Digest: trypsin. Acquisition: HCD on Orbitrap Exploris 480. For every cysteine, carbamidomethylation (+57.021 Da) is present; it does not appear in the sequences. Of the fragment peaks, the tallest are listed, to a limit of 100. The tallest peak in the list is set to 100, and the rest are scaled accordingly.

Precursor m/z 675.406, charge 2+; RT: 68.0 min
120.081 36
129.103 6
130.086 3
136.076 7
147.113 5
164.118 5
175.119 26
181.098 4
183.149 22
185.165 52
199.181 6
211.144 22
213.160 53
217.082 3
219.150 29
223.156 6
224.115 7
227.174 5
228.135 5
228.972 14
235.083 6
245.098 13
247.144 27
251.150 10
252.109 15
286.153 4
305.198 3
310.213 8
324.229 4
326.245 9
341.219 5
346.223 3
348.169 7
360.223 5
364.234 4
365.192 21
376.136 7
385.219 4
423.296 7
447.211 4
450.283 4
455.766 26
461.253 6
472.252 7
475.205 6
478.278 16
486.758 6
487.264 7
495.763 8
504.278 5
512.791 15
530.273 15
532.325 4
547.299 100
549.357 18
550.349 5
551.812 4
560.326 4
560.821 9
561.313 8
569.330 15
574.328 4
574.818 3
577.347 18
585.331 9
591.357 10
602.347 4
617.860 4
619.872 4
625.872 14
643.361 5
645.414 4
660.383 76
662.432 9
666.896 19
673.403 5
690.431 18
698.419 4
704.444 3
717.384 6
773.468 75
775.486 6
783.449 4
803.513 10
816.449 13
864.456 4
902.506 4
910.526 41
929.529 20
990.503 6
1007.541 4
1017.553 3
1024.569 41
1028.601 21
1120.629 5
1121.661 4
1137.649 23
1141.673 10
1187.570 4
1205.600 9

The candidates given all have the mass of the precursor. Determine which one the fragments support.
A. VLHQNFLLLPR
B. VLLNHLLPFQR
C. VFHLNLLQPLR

Best fit: B
How many b and y ions match? 6 for A, 16 for B and 3 for C.

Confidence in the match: very high, 99%
Fragment annotation: [(547.30, "y4"), (660.38, "y5"), (773.47, "y6"), (213.16, "b2"), (185.17, "a2"), (910.53, "y7"), (1024.57, "y8"), (120.08, "imm F"), (175.12, "y1"), (455.77, "y7 2+"), (1137.65, "y9"), (183.15, "internal-LP-CO"), (211.14, "internal-LP"), (365.19, "internal-LNH"), (666.90, "precursor-NH3 2+"), (690.43, "b6"), (577.35, "b5"), (478.28, "internal-LLNH"), (530.27, "y4-NH3"), (252.11, "internal-NH"), (512.79, "y8 2+"), (569.33, "y9 2+"), (625.87, "y10 2+"), (803.51, "b7"), (251.15, "internal-HL"), (662.43, "a6"), (560.82, "y9-NH3 2+"), (326.25, "b3"), (224.12, "internal-NH-CO"), (199.18, "internal-LL-CO"), (223.16, "internal-HL-CO"), (673.40, "b6-NH3"), (341.22, "internal-LLN"), (643.36, "y5-NH3"), (228.14, "internal-LN"), (1120.63, "y9-NH3"), (227.17, "internal-LL"), (504.28, "y8-NH3 2+"), (1007.54, "y8-NH3"), (324.23, "internal-LLP"), (364.23, "internal-HLL"), (286.15, "y2-NH3")]